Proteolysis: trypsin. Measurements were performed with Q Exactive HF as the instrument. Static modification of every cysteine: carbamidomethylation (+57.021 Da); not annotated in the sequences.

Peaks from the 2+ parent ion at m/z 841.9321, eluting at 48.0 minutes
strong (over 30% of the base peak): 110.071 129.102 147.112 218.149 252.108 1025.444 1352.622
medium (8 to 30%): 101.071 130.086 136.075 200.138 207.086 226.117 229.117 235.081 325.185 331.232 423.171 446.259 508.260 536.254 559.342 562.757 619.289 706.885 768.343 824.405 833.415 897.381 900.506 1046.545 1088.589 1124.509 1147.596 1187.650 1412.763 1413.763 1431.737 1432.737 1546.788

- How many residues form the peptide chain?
  The peptide has 15 residues.

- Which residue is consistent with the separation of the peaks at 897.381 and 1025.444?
  The gap amounts to 128.063; the matching residue is glutamine (Q) at residue mass 128.059.

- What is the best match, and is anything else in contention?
  1) HNGNITMEQVIDIAK - confident, 99%

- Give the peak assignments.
  147.112 y1 | 218.149 y2 | 331.232 y3 | 446.259 y4 | 559.342 y5 | 1046.545 y9 | 1147.596 y10 | 1431.737 y13 | 252.108 b2 | 423.171 b4 | 536.254 b5 | 768.343 b7 | 897.381 b8 | 1025.444 b9 | 1124.509 b10 | 562.757 b10(2+) | 1352.622 b12 | 129.102 y1-H2O | 130.086 y1-NH3 | 200.138 y2-H2O | 235.081 b2-NH3 | 619.289 b6-H2O | 508.260 a5 | 833.415 prec-NH3(2+) | 229.117 internal ID | 101.071 immonium Q | 110.071 immonium H | 1432.737 y13 iso1

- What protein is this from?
  Large ribosomal subunit protein uL11 (LOC116308597, A0A6P8J5F6, Actinia tenebrosa), residues 100 to 114.